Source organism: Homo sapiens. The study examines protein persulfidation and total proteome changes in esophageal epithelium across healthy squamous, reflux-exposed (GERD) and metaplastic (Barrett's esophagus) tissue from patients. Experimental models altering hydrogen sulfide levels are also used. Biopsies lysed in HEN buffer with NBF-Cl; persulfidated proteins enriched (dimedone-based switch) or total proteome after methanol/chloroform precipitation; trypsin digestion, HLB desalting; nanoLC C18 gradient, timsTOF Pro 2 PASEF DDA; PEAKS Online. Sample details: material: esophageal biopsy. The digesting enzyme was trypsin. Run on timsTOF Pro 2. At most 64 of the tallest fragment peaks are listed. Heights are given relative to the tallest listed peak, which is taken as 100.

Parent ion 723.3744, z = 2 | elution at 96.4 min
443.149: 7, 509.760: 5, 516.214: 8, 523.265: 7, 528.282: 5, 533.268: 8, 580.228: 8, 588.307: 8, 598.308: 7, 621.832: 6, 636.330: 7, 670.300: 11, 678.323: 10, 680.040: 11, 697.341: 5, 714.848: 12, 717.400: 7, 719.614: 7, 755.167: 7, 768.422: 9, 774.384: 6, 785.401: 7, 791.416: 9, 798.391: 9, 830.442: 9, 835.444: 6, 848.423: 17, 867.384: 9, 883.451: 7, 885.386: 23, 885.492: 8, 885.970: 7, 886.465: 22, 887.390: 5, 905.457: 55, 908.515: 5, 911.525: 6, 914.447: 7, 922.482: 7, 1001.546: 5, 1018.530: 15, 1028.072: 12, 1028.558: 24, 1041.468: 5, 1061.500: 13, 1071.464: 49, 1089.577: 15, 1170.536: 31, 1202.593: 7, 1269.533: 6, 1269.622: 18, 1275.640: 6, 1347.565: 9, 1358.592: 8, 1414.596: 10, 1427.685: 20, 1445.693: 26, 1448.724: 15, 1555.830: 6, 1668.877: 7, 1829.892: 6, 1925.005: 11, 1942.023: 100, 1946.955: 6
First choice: GLGEALGGLFGGGGQR, 0.90
Bond coverage: 7 of 15
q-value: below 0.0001
Stretches of unproven order: G1-L2, G3-E4, F10-R16
Fragment matches:
m/z 678.323: y7
m/z 791.416: y8
m/z 848.423: y9
m/z 905.457: y10
m/z 1018.530: y11
m/z 1089.577: y12
m/z 1275.640: y14
m/z 598.308: b7
m/z 768.422: b9
m/z 774.384: y8-17